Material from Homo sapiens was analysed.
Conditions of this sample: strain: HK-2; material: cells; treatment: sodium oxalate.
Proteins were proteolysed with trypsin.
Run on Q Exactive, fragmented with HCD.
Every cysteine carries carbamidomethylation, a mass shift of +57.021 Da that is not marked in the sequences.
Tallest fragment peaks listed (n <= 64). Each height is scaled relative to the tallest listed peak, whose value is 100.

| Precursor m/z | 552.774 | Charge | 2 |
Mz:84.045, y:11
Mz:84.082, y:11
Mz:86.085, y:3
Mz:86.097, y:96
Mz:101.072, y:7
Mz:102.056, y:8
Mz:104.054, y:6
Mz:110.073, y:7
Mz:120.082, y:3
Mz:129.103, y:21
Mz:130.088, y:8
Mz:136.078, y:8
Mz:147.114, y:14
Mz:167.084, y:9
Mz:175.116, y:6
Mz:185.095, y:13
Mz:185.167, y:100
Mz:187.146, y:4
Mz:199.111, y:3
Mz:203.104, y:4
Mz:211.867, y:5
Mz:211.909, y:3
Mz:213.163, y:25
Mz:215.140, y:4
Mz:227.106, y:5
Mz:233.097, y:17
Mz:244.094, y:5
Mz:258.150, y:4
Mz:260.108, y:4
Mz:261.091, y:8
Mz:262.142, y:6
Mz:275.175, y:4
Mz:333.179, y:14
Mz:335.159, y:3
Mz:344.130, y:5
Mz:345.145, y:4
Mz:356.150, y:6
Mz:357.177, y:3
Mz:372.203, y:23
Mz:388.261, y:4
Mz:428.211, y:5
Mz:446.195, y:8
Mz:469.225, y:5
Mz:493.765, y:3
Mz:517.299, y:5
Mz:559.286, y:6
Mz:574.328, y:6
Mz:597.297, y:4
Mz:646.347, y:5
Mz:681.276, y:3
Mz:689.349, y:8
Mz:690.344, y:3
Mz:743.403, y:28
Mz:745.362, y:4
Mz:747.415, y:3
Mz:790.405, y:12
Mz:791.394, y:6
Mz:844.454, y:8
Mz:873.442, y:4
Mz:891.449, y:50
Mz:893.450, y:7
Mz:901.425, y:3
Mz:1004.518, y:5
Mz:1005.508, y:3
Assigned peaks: 147.11 = y1 +K, 275.18 = y2 +Q, 388.26 = y3 +L, 517.30 = y4 +E, 646.35 = y5 +E, 743.40 = y6 +P, 372.20 = y6^2, 844.45 = y7 +T, 261.09 = b2 +EM, 129.10 = y1-H2O, 130.09 = y1-NH3, 258.15 = y2-NH3, 344.13 = b3-H2O, 102.06 = a1, 233.10 = a2, 356.15 = PEE internal, 597.30 = PEELQ internal, 84.05 = imm. E-H2O, 84.08 = imm. K-NH3, 86.10 = imm. L/I, 101.07 = imm. Q, 104.05 = imm. M
Shortlist: {"EMTPEELQK": 0.99}
PTMs: none | Theoretical neutral mass: 1103.5169 Da | Protein match: Small nuclear ribonucleoprotein Sm D2 (SNRPD2, P62316) | Position in protein: 10-18 | Taxon: Homo sapiens | Precursor neutral mass: 1103.533 Da | Cleavage: one end was not made by the enzyme | Order not shown by the fragments: E1-M2